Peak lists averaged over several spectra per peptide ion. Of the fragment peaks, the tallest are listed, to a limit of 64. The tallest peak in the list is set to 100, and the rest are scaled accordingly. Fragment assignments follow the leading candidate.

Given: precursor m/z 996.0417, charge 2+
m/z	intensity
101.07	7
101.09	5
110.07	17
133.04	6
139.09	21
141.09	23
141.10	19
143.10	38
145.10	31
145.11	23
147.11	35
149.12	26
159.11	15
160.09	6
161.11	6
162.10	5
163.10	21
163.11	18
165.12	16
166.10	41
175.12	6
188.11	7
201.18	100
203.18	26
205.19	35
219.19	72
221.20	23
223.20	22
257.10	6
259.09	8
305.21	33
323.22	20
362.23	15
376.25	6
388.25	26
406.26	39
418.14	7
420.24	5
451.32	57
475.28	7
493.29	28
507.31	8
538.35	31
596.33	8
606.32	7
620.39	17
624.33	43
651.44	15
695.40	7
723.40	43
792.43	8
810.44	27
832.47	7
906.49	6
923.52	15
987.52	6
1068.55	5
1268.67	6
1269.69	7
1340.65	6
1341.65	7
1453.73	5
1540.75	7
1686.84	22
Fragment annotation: y1 +K[+304.2054] at 451.32 | y2 +S at 538.35 | y3 +L at 651.44 | y8 at 1268.67 | b1 +[+304.2054]-T at 406.26 | b2 +S at 493.29 | b3 +M at 624.33 | b4 +V at 723.40 | b5 +S at 810.44 | b6 +L at 923.52 | b9 +C[+57.0215]EQ at 1340.65 | b10 +L at 1453.73 | b2-H2O at 475.28 | b3-H2O at 606.32 | b5-H2O at 792.43 | a3 at 596.33 | a4 at 695.40 | p-NH3 2+ at 987.52 | int(C[+57.0215]EQ) at 418.14 | immonium Q at 101.07 | immonium C(cam) at 133.04 | cleaved tag at 305.21 | y8 isotope at 1269.69 | b9 isotope at 1341.65
Candidate: [+304.2054]-TSMVSLC[+57.0215]EQLSK[+304.2054], 99%
Elemental formula: C70[13C]14H147N21[15N]2O27S2
Theoretical neutral mass: 1990.0689 Da
Explained intensity: 34%
Species: Escherichia coli
Residues whose order the peaks leave open: C7-Q9

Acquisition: The sample originates from Escherichia coli. The technique used to fragment the peptides was HCD.